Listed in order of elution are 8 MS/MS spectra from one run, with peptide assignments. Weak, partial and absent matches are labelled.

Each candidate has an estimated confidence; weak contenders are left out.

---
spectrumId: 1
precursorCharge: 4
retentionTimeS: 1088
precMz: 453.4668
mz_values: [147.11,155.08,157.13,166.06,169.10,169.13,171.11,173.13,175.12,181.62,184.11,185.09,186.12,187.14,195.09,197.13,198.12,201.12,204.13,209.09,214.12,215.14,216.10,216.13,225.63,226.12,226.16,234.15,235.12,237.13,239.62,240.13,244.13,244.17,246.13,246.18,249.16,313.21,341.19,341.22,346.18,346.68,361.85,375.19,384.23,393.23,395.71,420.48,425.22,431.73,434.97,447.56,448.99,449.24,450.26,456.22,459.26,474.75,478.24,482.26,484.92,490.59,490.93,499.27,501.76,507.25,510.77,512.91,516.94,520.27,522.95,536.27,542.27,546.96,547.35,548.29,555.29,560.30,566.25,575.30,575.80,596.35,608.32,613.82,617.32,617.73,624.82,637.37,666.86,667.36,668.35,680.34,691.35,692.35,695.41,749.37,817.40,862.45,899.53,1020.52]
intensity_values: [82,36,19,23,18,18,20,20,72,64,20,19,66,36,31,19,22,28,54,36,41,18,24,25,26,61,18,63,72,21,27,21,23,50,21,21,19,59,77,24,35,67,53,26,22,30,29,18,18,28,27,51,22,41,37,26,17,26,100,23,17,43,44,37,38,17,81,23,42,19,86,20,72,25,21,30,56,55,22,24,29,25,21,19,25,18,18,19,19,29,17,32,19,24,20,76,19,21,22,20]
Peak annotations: 147.11 is y1 | 234.15 is y2 | 547.35 is y5 | 393.23 is y7++ | 499.27 is y9++ | 624.82 is y11++ | 512.91 is y13+++ | 566.25 is y14+++ | 216.13 is y2-H2O | 215.14 is y4-NH3++ | 384.23 is y7-H2O++ | 680.34 is y12-NH3++ | 246.13 is a2
Proposed peptides: {"LC[+57.0215]C[+57.0215]QNHPDTHTLVSK as its M+1 isotope": "moderate"}

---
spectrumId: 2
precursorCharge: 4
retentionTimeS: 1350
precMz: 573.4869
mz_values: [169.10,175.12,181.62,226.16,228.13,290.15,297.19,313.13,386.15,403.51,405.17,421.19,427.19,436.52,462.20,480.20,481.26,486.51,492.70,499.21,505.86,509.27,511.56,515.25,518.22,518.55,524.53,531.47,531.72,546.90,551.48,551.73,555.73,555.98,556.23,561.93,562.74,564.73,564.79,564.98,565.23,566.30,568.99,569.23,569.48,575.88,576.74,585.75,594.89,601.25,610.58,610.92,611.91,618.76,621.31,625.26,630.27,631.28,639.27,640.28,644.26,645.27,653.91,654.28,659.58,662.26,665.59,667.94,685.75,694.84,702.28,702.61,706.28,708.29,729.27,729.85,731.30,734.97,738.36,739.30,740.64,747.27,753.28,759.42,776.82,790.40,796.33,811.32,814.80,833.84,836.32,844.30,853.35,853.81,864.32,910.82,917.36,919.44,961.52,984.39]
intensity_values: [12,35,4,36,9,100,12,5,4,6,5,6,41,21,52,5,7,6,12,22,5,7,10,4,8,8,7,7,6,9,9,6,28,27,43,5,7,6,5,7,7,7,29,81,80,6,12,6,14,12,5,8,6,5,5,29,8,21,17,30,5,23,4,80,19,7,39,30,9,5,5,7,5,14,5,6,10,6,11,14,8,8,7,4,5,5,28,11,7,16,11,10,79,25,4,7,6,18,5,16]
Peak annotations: -
Proposed peptides: not identified

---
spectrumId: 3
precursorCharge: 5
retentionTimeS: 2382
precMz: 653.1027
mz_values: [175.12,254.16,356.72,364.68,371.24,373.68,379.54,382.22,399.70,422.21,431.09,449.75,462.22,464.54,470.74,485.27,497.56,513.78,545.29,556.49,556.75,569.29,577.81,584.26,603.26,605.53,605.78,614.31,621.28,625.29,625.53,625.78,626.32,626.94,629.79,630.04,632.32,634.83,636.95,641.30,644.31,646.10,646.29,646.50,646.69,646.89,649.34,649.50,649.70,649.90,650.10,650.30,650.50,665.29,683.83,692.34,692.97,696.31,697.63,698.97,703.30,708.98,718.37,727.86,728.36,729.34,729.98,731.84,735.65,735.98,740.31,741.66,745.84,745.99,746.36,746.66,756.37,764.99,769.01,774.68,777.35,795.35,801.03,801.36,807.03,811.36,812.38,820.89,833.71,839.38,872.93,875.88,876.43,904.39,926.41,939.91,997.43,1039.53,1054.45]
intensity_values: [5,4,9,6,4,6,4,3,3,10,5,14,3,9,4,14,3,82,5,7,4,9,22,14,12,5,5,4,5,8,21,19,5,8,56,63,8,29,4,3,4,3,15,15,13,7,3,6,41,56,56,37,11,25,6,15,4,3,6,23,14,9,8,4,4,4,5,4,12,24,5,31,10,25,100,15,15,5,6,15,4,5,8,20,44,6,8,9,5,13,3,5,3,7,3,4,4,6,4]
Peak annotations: 175.12 is y1 | 371.24 is y3 | 356.72 is y6++ | 449.75 is y8++ | 485.27 is y9++ | 513.78 is y10++ | 577.81 is y11++ | 634.83 is y12++ | 692.34 is y13++ | 727.86 is y14++ | 756.37 is y15++ | 820.89 is y16++ | 698.97 is y20+++ | 741.66 is y21+++ | 774.68 is y22+++ | 807.03 is y23+++ | 839.38 is y24+++ | 254.16 is b2 | 382.22 is b3 | 545.29 is b4 | 632.32 is b5 | 746.36 is b6 | 373.68 is b6++ | 422.21 is b7++ | 470.74 is b8++ | 1039.53 is b9 | 696.31 is b12++ | 745.84 is b13++ | 811.36 is b14++ | 875.88 is b15++ | 904.39 is b16++ | 939.91 is b17++ | 997.43 is b18++ | 1054.45 is b19++ | 569.29 is y11-NH3++ | 626.32 is y12-NH3++ | 683.83 is y13-NH3++ | 812.38 is y16-NH3++ | 614.31 is b5-H2O | 729.34 is b6-NH3 | 364.68 is b6-H2O++ | 462.22 is b8-NH3++ | 718.37 is a6 | 649.50 is precursor-H2O^5 | 649.70 is precursor-NH3^5 | 649.90 is precursor-NH3^5 isotope | 650.10 is precursor-NH3^5 2nd isotope | 650.30 is precursor-NH3^5 3rd isotope | 728.36 is y14++ isotope
Proposed peptides: {"RPQYSNPPVQGEVMEGADNQGAGEQGRPVR with a calcium ion in place of two protons (+37.947 Da) (unlocalised)": "high"}

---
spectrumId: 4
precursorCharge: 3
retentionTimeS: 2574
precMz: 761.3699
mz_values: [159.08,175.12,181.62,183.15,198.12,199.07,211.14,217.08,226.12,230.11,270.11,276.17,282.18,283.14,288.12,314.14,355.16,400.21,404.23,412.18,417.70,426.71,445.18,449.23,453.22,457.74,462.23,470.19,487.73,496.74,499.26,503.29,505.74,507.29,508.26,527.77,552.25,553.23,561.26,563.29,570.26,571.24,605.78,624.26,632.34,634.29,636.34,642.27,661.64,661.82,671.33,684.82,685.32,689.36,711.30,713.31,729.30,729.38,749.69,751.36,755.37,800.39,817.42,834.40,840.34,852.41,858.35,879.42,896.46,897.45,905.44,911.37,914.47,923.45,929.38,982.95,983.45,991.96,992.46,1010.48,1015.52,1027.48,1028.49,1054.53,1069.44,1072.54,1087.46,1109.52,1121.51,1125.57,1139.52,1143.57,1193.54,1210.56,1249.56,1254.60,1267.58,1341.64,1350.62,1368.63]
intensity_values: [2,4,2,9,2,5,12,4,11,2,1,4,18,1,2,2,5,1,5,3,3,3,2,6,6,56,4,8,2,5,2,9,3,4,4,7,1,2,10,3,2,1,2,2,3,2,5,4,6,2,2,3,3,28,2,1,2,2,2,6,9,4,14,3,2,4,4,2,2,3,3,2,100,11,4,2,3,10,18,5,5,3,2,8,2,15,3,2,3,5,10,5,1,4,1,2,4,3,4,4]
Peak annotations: 175.12 is y1 | 276.17 is y2 | 404.23 is y3 | 503.29 is y4 | 632.34 is y5 | 689.36 is y6 | 817.42 is y7 | 914.47 is y8 | 457.74 is y8++ | 1015.52 is y9 | 508.26 is y9++ | 1072.54 is y10 | 1143.57 is y11 | 211.14 is b2 | 282.18 is b3 | 507.29 is b5 | 636.34 is b6 | 751.36 is b7 | 852.41 is b8 | 923.45 is b9 | 1010.48 is b10 | 1139.52 is b11 | 1210.56 is b12 | 1267.58 is b13 | 1368.63 is b14 | 800.39 is y7-NH3 | 400.21 is y7-H2O++ | 896.46 is y8-H2O | 897.45 is y8-NH3 | 449.23 is y8-NH3++ | 499.26 is y9-H2O++ | 1054.53 is y10-H2O | 527.77 is y10-H2O++ | 1125.57 is y11-H2O | 563.29 is y11-H2O++ | 1254.60 is y12-H2O | 1341.64 is y13-H2O | 671.33 is y13-H2O++ | 991.96 is y19-H2O++ | 1027.48 is y20-H2O++ | 834.40 is b8-H2O | 905.44 is b9-H2O | 992.46 is b10-H2O | 1121.51 is b11-H2O | 1193.54 is b12-NH3 | 1249.56 is b13-H2O | 1350.62 is b14-H2O | 183.15 is a2 | 755.37 is precursor-H2O+++ | 159.08 is internal AS | 198.12 is internal PQ-CO | 199.07 is internal DT-H2O | 217.08 is internal DT | 226.12 is internal PQ | 230.11 is internal QT | 270.11 is internal DTA-H2O | 283.14 is internal PQG | 288.12 is internal DTA | 355.16 is internal PQE | 412.18 is internal PQGE | 470.19 is internal PQED | 571.24 is internal PQEDT | 642.27 is internal PQEDTA
Proposed peptides: {"PLAPQEDTASEAGTPQGEVQTR": "high"}

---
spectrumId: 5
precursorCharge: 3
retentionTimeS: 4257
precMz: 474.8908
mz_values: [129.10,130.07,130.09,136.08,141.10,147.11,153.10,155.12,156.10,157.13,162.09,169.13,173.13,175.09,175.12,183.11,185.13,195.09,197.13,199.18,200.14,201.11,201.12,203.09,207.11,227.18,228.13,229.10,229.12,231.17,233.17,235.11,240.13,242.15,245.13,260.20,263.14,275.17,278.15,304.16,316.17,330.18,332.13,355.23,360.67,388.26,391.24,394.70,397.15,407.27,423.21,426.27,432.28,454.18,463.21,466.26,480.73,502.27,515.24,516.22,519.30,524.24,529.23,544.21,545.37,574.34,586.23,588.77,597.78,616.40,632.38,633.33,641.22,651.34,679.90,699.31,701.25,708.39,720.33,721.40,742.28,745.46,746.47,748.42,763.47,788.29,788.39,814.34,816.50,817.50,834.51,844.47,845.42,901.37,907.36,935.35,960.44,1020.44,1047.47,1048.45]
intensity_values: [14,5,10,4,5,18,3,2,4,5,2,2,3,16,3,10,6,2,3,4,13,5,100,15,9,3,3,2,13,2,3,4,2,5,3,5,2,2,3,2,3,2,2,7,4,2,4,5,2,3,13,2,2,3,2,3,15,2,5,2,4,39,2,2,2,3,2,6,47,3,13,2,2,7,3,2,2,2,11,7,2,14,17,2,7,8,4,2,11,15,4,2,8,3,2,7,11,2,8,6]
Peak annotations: 147.11 is y1 | 260.20 is y2 | 407.27 is y3 | 651.34 is y5 | 788.39 is y6 | 394.70 is y6++ | 845.42 is y7 | 423.21 is y7++ | 960.44 is y8 | 480.73 is y8++ | 1047.47 is y9 | 524.24 is y9++ | 597.78 is y10++ | 229.12 is b2 | 129.10 is y1-H2O | 130.09 is y1-NH3 | 633.33 is y5-H2O | 515.24 is y9-H2O++ | 588.77 is y10-H2O++ | 201.12 is a2 | 195.09 is internal GH | 207.11 is internal FS-CO | 235.11 is internal FS | 397.15 is internal SDGH
Proposed peptides: {"DLFSDGHS[+27.9949]EFLK": "high"}

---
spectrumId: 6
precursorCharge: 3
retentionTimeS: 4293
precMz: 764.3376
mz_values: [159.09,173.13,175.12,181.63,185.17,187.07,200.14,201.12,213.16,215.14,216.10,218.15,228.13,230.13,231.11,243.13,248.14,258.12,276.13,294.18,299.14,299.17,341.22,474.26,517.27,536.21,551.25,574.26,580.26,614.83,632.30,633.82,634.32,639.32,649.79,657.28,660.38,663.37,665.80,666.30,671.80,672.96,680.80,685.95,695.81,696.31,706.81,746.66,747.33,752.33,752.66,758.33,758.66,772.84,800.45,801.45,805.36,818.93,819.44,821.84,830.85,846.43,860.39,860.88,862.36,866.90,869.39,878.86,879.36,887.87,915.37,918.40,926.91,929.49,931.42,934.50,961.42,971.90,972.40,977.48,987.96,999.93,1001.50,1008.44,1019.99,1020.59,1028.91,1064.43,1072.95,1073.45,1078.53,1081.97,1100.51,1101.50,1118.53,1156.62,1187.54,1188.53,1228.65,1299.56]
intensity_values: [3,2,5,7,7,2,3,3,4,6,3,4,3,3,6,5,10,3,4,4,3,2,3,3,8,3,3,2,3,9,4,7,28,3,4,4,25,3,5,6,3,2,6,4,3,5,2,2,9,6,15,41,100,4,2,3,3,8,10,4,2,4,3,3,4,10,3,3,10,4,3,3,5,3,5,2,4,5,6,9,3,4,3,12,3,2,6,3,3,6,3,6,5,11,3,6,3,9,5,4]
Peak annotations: -
Proposed peptides: none found

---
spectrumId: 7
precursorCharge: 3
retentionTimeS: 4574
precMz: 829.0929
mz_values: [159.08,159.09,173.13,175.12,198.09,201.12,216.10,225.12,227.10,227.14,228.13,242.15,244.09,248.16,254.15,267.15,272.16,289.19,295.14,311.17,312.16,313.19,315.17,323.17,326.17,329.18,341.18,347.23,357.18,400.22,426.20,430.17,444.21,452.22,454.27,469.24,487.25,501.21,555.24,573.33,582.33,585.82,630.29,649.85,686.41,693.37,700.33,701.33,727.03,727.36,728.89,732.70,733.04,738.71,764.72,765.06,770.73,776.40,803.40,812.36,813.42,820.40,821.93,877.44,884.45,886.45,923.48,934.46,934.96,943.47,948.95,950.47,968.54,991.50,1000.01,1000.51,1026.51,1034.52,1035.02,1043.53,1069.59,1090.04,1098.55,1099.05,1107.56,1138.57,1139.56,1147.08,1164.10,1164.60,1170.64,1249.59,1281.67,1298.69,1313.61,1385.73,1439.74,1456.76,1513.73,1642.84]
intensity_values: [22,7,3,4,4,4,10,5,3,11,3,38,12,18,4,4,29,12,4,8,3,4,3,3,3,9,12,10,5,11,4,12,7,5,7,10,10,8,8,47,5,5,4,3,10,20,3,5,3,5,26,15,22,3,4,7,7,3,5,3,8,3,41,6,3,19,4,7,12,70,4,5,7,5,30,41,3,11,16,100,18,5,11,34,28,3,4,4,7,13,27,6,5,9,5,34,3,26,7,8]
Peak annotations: 248.16 is y2 | 347.23 is y3 | 573.33 is y5 | 686.41 is y6 | 968.54 is y9 | 1069.59 is y10 | 1170.64 is y11 | 585.82 is y11++ | 1298.69 is y12 | 649.85 is y12++ | 1385.73 is y13 | 693.37 is y13++ | 1456.76 is y14 | 728.89 is y14++ | 1642.84 is y15 | 821.93 is y15++ | 886.45 is y16++ | 943.47 is y17++ | 1000.01 is y18++ | 1043.53 is y19++ | 1107.56 is y20++ | 738.71 is y20+++ | 1164.10 is y21++ | 776.40 is y21+++ | 159.08 is b2 | 272.16 is b3 | 400.22 is b4 | 487.25 is b5 | 1281.67 is y12-NH3 | 1439.74 is y14-NH3 | 813.42 is y15-NH3++ | 877.44 is y16-H2O++ | 934.46 is y17-H2O++ | 934.96 is y17-NH3++ | 991.50 is y18-NH3++ | 1034.52 is y19-H2O++ | 1035.02 is y19-NH3++ | 1098.55 is y20-H2O++ | 1099.05 is y20-NH3++ | 254.15 is b3-H2O | 469.24 is b5-H2O | 582.33 is b6-H2O | 173.13 is internal SI-CO | 198.09 is internal QS-H2O | 201.12 is internal SI | 216.10 is internal QS | 227.10 is internal PE | 228.13 is internal IN | 242.15 is internal LQ | 244.09 is internal NE | 311.17 is internal LQS-H2O | 313.19 is internal ALQ | 315.17 is internal SIN | 326.17 is internal PEV | 329.18 is internal LQS | 357.18 is internal INE | 430.17 is internal NEW | 444.21 is internal SINE | 501.21 is internal NEWA | 159.09 is imm. W | 1000.51 is y18++ isotope | 1164.60 is y21++ isotope
Proposed peptides: {"SALQSINEWASQTTD[-18.0106]GKLPEVTK": "moderate", "SALQSINEWASQTT[-18.0106]DGKLPEVTK": "very low"}
The doubt is over which residue is modified.

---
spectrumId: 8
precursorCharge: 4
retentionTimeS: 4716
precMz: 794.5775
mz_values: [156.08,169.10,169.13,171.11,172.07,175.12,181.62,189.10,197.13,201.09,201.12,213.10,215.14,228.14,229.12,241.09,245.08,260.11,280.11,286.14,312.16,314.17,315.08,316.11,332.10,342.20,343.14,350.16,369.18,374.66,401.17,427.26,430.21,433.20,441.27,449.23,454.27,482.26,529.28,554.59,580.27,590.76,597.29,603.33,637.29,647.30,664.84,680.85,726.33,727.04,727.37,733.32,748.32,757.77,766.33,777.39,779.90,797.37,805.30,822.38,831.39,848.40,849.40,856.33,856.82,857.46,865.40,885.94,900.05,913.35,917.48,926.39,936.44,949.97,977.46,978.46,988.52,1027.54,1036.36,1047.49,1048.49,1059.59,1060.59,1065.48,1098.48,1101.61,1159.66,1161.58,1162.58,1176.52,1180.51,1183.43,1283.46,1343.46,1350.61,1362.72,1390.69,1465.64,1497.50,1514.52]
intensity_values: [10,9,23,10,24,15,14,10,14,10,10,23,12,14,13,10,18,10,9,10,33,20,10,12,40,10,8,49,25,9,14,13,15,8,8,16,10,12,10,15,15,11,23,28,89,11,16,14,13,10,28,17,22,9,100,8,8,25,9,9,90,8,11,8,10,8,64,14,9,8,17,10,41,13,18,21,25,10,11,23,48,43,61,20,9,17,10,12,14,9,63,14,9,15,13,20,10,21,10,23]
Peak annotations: 156.08 is y1 | 213.10 is y2 | 350.16 is y3 | 449.23 is y4 | 580.27 is y5 | 637.29 is y6 | 766.33 is y7 | 865.40 is y8 | 433.20 is y8++ | 936.44 is y9 | 1065.48 is y10 | 1180.51 is y11 | 590.76 is y11++ | 647.30 is y12++ | 1350.61 is y13 | 1465.64 is y14 | 733.32 is y14++ | 831.39 is y16++ | 554.59 is y16+++ | 172.07 is b2 | 332.10 is b3 | 1283.46 is b11 | 1514.52 is b13 | 757.77 is b13++ | 913.35 is b16++ | 748.32 is y7-H2O | 374.66 is y7-H2O++ | 822.38 is y16-H2O++ | 315.08 is b3-NH3 | 1497.50 is b13-NH3 | 169.10 is internal AP | 169.13 is internal PV-CO | 171.11 is internal GI | 197.13 is internal PV | 201.09 is internal EA | 201.12 is internal ID-CO | 229.12 is internal ID | 245.08 is internal DE | 286.14 is internal DGI | 312.16 is internal PVD | 316.11 is internal DEA | 369.18 is internal PVDG | 401.17 is internal DGID | 482.26 is internal PVDGI | 597.29 is internal PVDGID
Proposed peptides: {"GNC[+57.0215]FC[+57.0215]YGHASEC[+57.0215]APVDGIDEAVEGMVHGH": "very high"}

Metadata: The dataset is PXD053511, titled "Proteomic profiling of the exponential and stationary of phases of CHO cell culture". Material from Cricetulus griseus was analysed. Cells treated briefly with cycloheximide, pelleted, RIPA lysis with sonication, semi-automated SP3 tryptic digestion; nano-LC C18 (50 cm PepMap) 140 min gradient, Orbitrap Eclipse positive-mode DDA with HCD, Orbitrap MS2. Experimental condition: strain: CHO-K1GS (non-antibody producing); material: cell pellet; medium: CD FortiCHO with 4 mM L-glutamine; treatment: cycloheximide before harvest; dose: 100 µg/ml for 5 min; time: 96 h (exponential phase). Proteins were digested with trypsin. Data were collected with HCD fragmentation on Orbitrap Eclipse.